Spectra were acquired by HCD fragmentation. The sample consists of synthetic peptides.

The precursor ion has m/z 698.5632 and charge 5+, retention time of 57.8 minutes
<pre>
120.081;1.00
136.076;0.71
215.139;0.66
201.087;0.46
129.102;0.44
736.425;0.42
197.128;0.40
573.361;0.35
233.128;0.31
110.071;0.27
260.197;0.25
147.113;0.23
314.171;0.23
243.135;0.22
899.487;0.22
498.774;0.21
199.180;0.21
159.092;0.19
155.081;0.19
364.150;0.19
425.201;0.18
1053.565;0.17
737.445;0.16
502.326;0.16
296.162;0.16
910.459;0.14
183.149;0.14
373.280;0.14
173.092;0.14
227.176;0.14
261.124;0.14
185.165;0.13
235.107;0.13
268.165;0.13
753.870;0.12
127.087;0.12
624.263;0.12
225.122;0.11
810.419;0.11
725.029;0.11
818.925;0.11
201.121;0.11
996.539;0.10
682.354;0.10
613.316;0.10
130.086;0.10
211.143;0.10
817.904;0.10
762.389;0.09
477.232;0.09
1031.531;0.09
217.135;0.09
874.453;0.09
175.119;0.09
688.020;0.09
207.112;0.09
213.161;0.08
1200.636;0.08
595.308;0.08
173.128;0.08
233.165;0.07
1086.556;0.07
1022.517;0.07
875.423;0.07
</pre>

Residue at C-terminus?
That is lysine (K).

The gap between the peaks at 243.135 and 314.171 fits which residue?
The spacing of 71.036 matches alanine (A), whose residue mass is 71.037.

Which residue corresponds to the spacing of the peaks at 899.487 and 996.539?
Delta = 97.052; match: proline (P) (residue mass 97.053).

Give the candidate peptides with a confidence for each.
ELAELGWKFLNLMHHNQQVFGPYYAEILK, 0.99

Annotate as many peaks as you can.
  147.113 y1
  260.197 y2
  373.280 y3
  502.326 y4
  573.361 y5
  736.425 y6
  899.487 y7
  996.539 y8
  498.774 y8++
  1053.565 y9
  1200.636 y10
  243.135 b2
  314.171 b3
  613.316 b6
  910.459 b15++
  1031.531 b17++
  688.020 b17+++
  129.102 y1-H2O
  130.086 y1-NH3
  225.122 b2-H2O
  296.162 b3-H2O
  425.201 b4-H2O
  595.308 b6-H2O
  1022.517 b17-H2O++
  1086.556 b18-H2O++
  215.139 a2
  127.087 int. GP-CO
  155.081 int. GP
  173.092 int. AE-CO
  199.180 int. IL-CO
  201.087 int. AE
  207.112 int. YA-CO
  227.176 int. IL
  233.128 int. PY-CO
  235.107 int. YA
  261.124 int. PY
  364.150 int. YAE
  477.232 int. YAEI
  624.263 int. PYYAE
  110.071 immonium H
  120.081 immonium F
  136.076 immonium Y
  159.092 immonium W